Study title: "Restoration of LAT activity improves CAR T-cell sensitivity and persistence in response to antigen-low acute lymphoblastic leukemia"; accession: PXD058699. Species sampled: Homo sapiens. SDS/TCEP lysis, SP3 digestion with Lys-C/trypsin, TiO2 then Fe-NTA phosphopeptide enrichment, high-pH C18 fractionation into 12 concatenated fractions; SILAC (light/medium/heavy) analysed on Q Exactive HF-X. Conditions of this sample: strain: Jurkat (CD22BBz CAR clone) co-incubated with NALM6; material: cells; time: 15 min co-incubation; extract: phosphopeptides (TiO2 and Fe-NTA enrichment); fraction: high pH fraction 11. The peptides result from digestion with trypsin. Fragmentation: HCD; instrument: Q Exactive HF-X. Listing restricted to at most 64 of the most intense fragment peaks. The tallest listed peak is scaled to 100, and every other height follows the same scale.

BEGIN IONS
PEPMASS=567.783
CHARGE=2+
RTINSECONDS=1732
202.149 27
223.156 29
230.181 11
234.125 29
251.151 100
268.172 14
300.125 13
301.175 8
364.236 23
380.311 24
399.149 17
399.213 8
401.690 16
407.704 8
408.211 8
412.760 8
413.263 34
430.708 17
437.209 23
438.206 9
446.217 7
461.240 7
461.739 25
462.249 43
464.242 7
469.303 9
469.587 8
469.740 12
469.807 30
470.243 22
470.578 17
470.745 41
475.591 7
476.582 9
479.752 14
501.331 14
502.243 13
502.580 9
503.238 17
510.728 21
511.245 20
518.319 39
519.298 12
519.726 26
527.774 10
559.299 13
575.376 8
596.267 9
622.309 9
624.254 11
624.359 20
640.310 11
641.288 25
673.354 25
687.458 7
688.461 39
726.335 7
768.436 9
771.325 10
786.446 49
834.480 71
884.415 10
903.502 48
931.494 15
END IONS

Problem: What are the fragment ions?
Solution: 223.16 -> a2, 251.15 -> b2, 364.24 -> b3, 380.31 -> y3, 462.25 -> y8-H3PO4++, 502.24 -> y8-H2O++, 511.25 -> y8++, 673.35 -> y6-H3PO4, 771.33 -> y6, 786.45 -> y7-H3PO4, 884.42 -> y7

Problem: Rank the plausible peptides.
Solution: IHLGS(ph)S(ph)PK(+4)K(+4) [99%]